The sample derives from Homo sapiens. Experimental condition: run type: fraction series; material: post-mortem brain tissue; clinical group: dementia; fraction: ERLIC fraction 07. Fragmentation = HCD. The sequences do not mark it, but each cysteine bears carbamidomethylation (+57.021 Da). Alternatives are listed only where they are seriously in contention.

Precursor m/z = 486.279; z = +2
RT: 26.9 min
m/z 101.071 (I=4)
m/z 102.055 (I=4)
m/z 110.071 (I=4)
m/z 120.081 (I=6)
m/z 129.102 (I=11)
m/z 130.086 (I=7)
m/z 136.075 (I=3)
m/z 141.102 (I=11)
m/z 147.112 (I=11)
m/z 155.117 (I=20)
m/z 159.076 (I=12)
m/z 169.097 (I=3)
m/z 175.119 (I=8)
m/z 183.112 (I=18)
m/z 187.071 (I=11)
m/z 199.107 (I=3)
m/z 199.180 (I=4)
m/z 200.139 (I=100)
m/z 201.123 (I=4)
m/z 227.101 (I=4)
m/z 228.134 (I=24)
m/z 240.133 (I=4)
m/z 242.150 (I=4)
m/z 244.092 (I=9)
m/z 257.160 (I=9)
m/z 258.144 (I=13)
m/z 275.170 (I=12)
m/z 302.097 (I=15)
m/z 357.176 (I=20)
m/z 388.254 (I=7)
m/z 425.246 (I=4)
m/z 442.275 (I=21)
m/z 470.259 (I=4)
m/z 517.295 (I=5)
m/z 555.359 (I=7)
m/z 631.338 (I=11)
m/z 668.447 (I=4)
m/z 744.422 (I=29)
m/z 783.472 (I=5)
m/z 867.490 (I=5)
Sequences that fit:
1. [+43.0058]-ALLNEIAGK [very strong]
Mods: carbamylation on the N-terminus | Formula: C42H74N12O14 | Matched intensity: 61% | Order not fixed by the main ion series: A1-L2, A7-G8
Marked peaks:
imm. E 102.06
y1-H2O 129.10
y1-NH3 130.09
y1 147.11
a2 200.14
b2 228.13
internal IAG 242.15
internal NE 244.09
y3-H2O 257.16
y3-NH3 258.14
y3 275.17
internal LNE 357.18
y4 388.25
internal LLNE 470.26
y5 517.30
y6 631.34
y7 744.42